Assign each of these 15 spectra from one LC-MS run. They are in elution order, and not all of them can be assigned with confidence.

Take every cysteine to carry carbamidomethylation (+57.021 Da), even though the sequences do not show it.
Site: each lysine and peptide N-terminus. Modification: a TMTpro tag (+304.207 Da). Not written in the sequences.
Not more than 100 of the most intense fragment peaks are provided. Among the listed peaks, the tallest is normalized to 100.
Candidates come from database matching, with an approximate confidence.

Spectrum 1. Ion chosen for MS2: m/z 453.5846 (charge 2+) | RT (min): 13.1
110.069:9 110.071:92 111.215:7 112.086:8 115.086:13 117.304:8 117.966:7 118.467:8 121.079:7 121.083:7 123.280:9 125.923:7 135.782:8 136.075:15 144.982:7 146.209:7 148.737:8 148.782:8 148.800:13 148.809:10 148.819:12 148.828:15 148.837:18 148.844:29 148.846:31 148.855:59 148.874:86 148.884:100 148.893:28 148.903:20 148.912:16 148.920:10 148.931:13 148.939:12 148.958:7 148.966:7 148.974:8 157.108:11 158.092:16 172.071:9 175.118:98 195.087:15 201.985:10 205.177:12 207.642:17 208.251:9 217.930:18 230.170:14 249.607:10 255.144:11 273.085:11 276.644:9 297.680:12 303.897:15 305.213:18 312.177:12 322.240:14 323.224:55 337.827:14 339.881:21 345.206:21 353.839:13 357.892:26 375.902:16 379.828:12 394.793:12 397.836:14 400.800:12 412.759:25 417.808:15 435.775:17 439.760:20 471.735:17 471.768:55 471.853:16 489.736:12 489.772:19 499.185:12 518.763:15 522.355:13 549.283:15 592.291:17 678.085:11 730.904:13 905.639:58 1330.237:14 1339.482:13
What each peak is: no ion series assigned
Assignment: no confident match

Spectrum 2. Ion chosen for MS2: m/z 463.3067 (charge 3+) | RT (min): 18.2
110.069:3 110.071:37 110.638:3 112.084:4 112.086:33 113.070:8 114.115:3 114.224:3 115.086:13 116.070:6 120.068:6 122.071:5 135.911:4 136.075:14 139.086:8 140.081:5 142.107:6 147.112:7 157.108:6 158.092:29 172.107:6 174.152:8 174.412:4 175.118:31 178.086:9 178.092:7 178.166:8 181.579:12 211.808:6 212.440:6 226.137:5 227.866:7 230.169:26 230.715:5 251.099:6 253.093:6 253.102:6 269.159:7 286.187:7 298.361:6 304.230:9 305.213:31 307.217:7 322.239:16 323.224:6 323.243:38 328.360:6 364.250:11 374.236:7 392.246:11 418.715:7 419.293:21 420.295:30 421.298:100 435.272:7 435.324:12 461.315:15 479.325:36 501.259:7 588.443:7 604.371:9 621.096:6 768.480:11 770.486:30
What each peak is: no ion series assigned
Assignment: none found

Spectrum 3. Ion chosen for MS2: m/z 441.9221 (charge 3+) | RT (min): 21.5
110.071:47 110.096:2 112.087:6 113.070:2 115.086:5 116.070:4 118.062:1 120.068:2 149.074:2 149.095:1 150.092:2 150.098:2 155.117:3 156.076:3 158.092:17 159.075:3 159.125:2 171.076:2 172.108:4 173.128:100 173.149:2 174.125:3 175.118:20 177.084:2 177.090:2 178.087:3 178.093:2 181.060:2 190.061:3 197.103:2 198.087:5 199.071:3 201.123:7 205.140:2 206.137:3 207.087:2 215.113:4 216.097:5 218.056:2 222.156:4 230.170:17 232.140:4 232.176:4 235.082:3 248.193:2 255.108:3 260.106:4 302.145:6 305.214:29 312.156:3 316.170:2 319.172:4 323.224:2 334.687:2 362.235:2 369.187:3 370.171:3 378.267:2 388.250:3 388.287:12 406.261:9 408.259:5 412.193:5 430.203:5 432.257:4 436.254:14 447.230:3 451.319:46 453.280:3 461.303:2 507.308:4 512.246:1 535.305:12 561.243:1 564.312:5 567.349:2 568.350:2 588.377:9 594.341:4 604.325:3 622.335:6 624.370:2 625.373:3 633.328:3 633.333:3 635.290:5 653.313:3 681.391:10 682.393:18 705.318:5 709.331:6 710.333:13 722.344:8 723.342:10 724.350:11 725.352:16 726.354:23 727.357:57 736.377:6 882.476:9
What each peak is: no ion series assigned
Assignment: unidentified

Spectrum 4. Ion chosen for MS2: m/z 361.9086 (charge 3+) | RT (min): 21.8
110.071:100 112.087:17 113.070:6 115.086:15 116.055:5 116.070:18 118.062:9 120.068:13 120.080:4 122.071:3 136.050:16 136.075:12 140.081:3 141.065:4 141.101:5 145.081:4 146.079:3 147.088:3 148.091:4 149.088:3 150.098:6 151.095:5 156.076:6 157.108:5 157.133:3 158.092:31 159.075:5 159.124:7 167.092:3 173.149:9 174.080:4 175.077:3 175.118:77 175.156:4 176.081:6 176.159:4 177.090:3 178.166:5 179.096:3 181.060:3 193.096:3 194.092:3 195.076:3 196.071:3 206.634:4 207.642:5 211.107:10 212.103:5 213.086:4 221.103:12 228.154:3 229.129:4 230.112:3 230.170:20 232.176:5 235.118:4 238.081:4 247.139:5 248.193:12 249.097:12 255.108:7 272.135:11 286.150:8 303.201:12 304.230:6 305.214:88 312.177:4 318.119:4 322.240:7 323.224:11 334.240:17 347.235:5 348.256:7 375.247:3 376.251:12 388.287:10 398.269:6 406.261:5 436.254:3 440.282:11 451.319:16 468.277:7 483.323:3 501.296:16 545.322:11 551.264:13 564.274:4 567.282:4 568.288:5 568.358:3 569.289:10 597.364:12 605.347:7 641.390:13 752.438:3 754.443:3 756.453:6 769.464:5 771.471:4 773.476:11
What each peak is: no ion series assigned
Assignment: no reliable match

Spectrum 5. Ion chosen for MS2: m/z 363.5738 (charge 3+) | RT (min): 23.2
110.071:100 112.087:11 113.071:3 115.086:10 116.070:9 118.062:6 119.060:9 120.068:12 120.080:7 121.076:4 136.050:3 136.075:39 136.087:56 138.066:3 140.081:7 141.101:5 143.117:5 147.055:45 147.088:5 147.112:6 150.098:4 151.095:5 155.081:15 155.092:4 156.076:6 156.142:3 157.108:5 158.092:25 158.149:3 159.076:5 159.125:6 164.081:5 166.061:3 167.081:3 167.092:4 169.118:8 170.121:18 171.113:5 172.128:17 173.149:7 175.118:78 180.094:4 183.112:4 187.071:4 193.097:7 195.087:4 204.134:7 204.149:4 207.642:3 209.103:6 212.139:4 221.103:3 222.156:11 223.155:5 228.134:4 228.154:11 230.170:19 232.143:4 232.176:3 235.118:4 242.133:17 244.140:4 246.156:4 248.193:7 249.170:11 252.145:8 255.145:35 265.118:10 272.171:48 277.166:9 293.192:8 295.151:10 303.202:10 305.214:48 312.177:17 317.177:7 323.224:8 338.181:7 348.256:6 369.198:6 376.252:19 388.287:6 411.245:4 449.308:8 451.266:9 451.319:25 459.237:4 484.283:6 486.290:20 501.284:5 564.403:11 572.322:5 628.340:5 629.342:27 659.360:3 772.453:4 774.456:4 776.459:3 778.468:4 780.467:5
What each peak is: no ion series assigned
Assignment: unassigned

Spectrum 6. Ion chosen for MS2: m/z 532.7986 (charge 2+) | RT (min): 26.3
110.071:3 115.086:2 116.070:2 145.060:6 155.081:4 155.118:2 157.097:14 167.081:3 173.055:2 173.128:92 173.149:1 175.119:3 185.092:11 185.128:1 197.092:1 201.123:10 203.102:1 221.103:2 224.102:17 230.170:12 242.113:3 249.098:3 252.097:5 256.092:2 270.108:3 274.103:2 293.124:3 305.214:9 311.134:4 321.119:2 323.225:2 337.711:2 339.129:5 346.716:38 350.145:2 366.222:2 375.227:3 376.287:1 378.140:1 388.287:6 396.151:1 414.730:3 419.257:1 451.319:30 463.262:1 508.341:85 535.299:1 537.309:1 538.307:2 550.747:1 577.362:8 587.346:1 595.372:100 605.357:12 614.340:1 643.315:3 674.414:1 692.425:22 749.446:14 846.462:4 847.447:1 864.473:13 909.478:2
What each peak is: no ion series assigned
Assignment: unassigned

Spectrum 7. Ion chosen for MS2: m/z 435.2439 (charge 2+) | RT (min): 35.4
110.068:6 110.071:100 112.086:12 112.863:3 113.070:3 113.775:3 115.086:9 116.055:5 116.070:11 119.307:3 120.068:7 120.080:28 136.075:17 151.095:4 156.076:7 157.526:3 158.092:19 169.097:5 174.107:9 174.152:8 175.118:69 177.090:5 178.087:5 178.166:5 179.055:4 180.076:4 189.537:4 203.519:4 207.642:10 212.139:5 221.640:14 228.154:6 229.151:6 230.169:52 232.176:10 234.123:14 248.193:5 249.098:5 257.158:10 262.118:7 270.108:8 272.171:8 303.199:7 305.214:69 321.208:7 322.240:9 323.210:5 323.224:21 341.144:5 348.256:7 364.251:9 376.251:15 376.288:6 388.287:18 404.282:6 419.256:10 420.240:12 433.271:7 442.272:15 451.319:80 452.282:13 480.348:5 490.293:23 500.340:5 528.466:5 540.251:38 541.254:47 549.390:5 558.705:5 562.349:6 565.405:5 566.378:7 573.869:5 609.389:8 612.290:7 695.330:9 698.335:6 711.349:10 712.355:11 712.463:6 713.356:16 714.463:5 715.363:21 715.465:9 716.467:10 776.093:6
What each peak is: no ion series assigned
Assignment: no reliable match

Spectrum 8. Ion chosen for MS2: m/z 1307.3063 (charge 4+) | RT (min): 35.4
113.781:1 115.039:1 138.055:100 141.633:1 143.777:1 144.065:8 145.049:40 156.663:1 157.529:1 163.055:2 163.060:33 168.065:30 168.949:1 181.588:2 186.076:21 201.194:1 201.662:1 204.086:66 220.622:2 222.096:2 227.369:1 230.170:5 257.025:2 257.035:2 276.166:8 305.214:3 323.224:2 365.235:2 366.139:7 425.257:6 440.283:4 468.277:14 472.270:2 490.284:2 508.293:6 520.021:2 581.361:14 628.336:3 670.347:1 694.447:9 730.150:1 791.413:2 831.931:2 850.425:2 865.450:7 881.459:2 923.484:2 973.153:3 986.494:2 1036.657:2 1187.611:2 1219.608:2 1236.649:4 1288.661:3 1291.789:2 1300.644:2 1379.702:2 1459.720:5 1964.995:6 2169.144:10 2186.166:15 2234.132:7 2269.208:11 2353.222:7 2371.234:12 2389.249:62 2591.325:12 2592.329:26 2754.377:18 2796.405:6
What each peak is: no ion series assigned
Assignment: unknown

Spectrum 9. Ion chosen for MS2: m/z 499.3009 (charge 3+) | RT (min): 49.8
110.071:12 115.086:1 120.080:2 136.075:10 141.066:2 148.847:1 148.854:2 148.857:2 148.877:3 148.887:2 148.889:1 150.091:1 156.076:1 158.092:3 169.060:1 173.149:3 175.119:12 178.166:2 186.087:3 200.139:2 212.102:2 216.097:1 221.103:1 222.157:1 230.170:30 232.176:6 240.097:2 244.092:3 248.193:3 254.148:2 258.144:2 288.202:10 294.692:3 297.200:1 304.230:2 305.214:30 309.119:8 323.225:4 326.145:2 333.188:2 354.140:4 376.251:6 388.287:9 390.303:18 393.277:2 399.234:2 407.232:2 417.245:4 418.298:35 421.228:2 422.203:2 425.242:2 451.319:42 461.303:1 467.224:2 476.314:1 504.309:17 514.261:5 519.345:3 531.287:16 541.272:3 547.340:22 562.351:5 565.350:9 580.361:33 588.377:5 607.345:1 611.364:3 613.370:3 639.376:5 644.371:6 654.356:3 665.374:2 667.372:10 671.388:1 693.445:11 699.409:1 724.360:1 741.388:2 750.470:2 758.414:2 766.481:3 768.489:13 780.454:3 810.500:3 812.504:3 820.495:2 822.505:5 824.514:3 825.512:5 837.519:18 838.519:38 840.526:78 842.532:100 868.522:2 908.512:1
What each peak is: 451.319 y1 +K | 588.377 y2 +H | 294.692 y2++ | 376.251 b1 +A | 504.309 b2 +Q | 667.372 b3 +Y | 780.454 b4 +L | 908.512 b5 +Q | 699.409 y3-NH3 | 476.314 a2 | 639.376 a3 | 110.071 H immonium | 136.075 Y immonium | 305.214 tag ion
Assignment: AQYLQHK (fair)

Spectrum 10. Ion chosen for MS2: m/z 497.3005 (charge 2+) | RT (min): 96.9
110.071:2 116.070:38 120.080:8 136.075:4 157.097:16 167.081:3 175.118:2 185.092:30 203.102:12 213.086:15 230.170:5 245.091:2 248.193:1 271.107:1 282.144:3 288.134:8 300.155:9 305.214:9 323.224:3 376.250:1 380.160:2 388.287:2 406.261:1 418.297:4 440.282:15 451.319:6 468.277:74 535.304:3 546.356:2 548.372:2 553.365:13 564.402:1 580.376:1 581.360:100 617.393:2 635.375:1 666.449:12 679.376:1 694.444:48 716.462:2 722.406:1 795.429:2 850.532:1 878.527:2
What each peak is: no ion series assigned
Assignment: no confident match

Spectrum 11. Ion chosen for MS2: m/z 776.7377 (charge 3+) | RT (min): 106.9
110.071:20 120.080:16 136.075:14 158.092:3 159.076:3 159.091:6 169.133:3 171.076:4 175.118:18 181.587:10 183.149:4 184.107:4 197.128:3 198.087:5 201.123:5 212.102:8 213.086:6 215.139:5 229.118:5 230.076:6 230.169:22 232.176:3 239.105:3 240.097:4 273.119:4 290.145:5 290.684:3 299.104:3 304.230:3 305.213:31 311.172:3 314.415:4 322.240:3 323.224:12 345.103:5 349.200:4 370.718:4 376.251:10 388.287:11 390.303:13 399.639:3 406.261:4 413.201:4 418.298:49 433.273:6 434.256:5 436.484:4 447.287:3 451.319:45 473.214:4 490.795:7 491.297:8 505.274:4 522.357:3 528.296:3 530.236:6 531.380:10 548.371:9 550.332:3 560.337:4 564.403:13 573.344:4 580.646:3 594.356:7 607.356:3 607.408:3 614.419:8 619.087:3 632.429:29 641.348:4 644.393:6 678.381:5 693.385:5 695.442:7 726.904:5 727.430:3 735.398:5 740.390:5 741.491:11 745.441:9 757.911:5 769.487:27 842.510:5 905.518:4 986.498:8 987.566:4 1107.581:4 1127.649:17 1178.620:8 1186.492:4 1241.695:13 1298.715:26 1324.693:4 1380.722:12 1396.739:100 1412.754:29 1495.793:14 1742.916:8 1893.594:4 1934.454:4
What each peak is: no ion series assigned
Assignment: unknown

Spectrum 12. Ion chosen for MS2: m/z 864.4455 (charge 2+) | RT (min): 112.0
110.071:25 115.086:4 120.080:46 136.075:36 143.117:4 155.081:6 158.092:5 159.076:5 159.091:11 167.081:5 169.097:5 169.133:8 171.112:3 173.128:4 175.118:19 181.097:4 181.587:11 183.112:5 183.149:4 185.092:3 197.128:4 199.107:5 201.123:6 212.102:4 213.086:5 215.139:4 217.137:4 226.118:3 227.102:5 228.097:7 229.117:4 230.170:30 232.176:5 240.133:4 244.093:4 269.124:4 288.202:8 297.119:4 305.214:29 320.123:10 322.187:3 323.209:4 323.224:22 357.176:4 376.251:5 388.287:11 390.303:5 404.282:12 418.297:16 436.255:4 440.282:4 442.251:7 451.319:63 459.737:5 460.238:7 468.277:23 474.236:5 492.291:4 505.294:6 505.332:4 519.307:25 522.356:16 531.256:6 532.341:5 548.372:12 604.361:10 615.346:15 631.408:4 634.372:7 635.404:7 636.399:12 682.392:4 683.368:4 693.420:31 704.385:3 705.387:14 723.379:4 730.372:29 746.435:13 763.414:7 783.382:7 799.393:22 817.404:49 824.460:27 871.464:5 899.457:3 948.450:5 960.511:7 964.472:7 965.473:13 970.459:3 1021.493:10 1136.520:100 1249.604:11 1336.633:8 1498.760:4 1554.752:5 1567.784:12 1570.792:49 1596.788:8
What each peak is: no ion series assigned
Assignment: no reliable match

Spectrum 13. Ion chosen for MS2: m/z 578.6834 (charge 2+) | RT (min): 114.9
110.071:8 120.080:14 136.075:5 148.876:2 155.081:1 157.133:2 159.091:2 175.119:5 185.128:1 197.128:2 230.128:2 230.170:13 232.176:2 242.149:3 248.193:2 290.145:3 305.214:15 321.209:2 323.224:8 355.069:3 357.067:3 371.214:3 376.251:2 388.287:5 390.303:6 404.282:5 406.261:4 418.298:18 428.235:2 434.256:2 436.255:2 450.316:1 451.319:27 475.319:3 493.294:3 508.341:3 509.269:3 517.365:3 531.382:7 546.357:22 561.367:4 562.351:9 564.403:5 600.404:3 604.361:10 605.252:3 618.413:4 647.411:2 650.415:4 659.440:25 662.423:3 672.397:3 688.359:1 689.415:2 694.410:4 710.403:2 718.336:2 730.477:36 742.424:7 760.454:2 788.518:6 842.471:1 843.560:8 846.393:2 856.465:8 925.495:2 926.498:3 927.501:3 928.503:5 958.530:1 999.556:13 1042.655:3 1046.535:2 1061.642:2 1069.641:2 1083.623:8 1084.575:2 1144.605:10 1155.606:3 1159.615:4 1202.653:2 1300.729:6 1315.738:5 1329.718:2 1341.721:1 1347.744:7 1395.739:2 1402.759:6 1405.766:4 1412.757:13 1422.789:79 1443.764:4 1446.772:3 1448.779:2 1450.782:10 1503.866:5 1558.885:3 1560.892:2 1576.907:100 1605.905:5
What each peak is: no ion series assigned
Assignment: no confident match

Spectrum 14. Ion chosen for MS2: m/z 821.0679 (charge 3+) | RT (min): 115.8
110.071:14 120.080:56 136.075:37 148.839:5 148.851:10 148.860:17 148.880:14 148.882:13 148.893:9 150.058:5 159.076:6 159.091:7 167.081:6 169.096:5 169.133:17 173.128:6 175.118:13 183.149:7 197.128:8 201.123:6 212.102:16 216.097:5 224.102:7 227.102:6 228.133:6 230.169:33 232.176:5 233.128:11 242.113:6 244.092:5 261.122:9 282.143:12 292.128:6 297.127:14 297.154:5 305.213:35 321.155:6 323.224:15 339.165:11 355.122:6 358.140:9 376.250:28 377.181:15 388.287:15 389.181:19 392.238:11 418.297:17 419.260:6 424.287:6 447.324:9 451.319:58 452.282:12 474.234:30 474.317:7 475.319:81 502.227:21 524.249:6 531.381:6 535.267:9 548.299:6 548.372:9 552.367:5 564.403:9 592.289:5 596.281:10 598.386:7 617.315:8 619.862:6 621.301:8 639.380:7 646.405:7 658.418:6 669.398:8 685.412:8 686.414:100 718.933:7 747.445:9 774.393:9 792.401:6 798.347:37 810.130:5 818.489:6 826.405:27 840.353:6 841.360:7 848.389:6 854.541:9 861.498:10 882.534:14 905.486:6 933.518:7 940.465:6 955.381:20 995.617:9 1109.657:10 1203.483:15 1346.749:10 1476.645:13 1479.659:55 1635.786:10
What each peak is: no ion series assigned
Assignment: no peptide assigned

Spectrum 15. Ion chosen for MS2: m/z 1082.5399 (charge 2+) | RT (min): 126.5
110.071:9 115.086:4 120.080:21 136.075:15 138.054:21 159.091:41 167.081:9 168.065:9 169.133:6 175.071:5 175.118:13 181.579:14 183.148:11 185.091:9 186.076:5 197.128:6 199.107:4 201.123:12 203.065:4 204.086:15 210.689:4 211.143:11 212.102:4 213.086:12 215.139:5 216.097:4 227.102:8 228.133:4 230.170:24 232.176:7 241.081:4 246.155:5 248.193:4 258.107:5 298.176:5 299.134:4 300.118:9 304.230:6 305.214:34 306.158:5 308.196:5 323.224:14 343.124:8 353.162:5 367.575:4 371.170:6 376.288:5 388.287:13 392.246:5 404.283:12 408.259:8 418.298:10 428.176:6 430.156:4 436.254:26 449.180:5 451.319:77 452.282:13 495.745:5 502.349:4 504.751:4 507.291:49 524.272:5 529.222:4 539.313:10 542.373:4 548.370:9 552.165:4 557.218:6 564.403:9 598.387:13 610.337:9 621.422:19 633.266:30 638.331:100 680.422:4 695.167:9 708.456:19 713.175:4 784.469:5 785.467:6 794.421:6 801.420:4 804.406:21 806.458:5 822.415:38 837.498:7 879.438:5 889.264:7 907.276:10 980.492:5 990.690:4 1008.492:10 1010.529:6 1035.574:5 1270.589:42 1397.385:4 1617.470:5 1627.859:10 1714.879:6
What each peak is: no ion series assigned
Assignment: no confident match

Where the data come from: The sample originates from Mus musculus. Enzyme used for proteolysis: trypsin. Source instrument: Orbitrap Fusion Lumos.